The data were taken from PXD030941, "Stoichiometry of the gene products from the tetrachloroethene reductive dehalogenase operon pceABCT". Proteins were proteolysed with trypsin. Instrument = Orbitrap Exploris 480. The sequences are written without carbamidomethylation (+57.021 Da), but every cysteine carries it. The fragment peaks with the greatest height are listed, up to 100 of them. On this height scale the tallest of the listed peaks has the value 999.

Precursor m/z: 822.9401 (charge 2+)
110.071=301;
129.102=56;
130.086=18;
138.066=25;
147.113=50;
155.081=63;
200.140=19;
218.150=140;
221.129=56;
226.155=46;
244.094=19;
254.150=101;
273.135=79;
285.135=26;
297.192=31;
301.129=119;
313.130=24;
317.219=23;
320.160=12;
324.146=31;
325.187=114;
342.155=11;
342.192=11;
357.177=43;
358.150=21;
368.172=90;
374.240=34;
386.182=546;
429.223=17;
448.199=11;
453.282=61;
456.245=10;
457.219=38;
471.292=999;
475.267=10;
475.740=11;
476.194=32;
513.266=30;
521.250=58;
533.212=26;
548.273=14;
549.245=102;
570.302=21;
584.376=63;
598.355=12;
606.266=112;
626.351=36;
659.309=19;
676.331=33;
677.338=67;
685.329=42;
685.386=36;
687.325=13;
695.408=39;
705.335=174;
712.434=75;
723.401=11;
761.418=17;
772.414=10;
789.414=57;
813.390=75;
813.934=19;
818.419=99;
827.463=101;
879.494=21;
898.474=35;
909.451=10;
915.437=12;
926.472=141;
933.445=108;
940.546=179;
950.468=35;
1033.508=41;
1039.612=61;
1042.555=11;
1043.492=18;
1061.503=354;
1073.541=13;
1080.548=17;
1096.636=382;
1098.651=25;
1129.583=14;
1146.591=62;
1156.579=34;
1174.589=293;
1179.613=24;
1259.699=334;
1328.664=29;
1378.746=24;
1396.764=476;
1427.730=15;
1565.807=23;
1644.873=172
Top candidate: TFHYGVIDQIPGVAK
Match confidence: confident, 99%
Chemical formula: C77H117N19O21
Monoisotopic mass: 1643.8671 Da
Matched intensity: 85%
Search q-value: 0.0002
Neutral mass: 1643.866 Da
Cleavage: one end was not made by the enzyme
Stretches of unproven order: none
Explained peaks: 471.29 y(5), 386.18 b(3), 1396.76 y(13), 1096.64 y(11), 1061.50 b(9), 1259.70 y(12), 110.07 Imm-H, 1174.59 b(10), 940.55 y(9), 705.34 b(6), 1644.87 precursor, 218.15 y(2), 301.13 internal HY, 325.19 internal PGVA, 606.27 b(5), 933.45 b(8), 549.25 b(4), 827.46 y(8), 254.15 internal PGV, 818.42 b(7), 368.17 b(3)-H2O, 273.14 internal HY-CO, 712.43 y(7), 677.34 a(6), 155.08 internal PG, 584.38 y(6), 1146.59 a(10), 1039.61 y(10), 521.25 a(4), 221.13 a(2), 129.10 y(1)-H2O, 147.11 y(1), 357.18 internal IDQ, 1033.51 a(9), 695.41 y(7)-NH3, 457.22 internal HYGV, 1156.58 b(10)-H2O, 374.24 y(4), 1328.66 b(12), 285.14 internal FH, 1378.75 y(13)-H2O, 317.22 y(3), 358.15 internal HYG, 200.14 y(2)-H2O, 813.93 precursor-H2O(2+), 244.09 internal DQ, 130.09 y(1)-NH3, 1043.49 b(9)-H2O, 1427.73 b(13), 687.33 b(6)-H2O, 320.16 internal YGV, 915.44 b(8)-H2O, 448.20 internal FHY, 772.41 y(14)(2+), 456.25 internal VIDQ